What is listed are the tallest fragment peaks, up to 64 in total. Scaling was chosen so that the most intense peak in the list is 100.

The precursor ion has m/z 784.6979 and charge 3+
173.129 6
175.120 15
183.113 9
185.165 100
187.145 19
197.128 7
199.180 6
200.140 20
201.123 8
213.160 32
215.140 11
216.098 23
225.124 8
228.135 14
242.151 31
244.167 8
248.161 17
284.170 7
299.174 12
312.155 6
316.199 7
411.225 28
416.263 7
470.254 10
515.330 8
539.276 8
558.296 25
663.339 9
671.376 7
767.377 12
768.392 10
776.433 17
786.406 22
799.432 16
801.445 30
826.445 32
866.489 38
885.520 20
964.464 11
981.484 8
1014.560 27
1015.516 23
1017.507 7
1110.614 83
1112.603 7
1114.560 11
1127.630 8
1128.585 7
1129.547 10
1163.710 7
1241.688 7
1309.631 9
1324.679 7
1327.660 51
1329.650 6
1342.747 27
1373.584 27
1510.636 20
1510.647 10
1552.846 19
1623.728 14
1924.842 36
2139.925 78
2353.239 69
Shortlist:
1. LVSQWDLHDNDDDQLFYTK - 99%
Modifications: none
Chemical formula: C105H150N26O36
Precursor error: +0.5 ppm
Intensity explained: 31%
Protein match: procollagen-lysine 5-dioxygenase (plod2, A4U7F9)
Position in protein: 175-193
Measured neutral mass: 2351.072 Da
Stretches of unproven order: L1-V2, S3-Q4, W5-D6, D9-D13, T18-K19
Fragment assignments: {"185.165": "a2", "2139.925": "y17", "1924.842": "y15", "213.160": "b2", "411.225": "y3", "1373.584": "y11", "558.296": "y4", "248.161": "y2", "799.432": "y6", "1623.728": "y13", "1510.647": "y12", "671.376": "y5"}

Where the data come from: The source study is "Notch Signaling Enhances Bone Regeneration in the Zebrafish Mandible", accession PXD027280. The biological material was derived from Danio rerio. Recorded for this sample: material: regenerating mandible tissue. Digestion: trypsin. Spectra from Q Exactive HF. The peak lists were processed by MaxQuant, which moves fragments of known charge to their 1+ m/z.